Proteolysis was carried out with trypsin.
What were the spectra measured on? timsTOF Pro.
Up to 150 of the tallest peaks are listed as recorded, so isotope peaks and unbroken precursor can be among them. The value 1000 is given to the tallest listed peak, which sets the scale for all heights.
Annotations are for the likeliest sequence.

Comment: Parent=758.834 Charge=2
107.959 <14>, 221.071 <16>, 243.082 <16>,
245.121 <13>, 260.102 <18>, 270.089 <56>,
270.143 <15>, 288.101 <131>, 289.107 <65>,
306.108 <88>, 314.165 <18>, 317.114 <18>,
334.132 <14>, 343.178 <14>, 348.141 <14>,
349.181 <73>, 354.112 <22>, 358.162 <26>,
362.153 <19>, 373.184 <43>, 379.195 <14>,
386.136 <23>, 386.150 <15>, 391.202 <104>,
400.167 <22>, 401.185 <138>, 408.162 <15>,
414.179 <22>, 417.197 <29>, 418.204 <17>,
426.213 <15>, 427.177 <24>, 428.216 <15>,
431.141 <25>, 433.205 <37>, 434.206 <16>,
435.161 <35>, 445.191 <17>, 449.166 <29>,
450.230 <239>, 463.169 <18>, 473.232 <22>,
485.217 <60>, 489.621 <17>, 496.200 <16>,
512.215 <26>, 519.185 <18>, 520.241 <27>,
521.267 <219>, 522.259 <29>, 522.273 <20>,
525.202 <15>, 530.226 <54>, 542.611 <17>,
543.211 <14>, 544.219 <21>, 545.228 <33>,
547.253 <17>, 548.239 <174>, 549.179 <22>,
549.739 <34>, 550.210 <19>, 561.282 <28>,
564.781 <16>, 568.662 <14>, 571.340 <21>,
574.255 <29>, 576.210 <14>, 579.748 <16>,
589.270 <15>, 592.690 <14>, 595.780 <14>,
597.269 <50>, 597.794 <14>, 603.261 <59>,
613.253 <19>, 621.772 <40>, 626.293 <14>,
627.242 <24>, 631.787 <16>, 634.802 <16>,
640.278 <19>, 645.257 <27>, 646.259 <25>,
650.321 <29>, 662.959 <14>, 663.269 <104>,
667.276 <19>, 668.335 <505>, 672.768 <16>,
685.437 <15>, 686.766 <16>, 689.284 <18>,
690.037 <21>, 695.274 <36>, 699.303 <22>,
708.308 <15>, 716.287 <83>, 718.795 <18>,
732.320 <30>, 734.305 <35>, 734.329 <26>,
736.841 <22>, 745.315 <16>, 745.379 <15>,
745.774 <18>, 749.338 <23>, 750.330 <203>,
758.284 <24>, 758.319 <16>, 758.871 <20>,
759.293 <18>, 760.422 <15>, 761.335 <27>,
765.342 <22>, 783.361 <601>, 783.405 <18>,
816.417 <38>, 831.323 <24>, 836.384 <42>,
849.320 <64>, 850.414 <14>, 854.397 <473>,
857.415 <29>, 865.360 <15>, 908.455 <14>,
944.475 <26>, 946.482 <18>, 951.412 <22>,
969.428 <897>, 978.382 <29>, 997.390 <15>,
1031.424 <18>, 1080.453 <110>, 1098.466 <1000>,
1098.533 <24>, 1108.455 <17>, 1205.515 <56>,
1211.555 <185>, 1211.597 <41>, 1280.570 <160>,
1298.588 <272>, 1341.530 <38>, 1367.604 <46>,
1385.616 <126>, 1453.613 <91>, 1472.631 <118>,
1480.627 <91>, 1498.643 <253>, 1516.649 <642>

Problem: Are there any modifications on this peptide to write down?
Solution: Modifications to report: none.

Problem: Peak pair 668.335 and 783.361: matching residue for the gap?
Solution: The gap equals 115.026 and corresponds to aspartate (D), which has a residue mass of 115.027.

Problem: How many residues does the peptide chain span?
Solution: A total of 14 residues.

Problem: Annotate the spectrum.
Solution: 1098.466 is y10, 969.428 is y9, 1516.649 is precursor, 783.361 is y7, 668.335 is y6, 854.397 is y8, 1298.588 is y12, 450.230 is y4, 521.267 is y5, 1211.555 is y11, 548.239 is b5, 1280.570 is y12-H2O, 401.185 is b4-H2O, 288.101 is b3-H2O, 1385.616 is y13, 1080.453 is y10-H2O, 663.269 is b6, 306.108 is b3, 716.287 is b7-H2O, 349.181 is y3, 849.320 is b8, 485.217 is y9++, 530.226 is b5-H2O, 597.269 is y11-H2O++, 1367.604 is y13-H2O, 836.384 is y8-H2O, 433.205 is y4-NH3, 734.305 is b7, 549.739 is y10++, 417.197 is SSLE internal, 449.166 is DADF internal, 650.321 is y6-H2O, 978.382 is b9-H2O, 520.241 is a5, 645.257 is b6-H2O, 358.162 is LED internal, 431.141 is EDAD internal, 831.323 is b8-H2O, 765.342 is y7-H2O, 951.412 is y9-H2O, 522.273 is y5 iso1, 445.191 is SLED internal, 418.204 is SSLE internal iso1, 434.206 is y4-NH3 iso1, 245.121 is y2-NH3

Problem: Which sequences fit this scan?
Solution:
  MSSLEDADFATSSR, 99%

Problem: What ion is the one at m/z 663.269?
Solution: The peak at m/z 663.269 is b6: the first 6 residues (MSSLED), charge 1+.

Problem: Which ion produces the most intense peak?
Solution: The ion at m/z 1098.466 is y10, corresponding to the last 10 residues (EDADFATSSR), charge 1+.

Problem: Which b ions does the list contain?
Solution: b3, b5, b6, b7 and b8.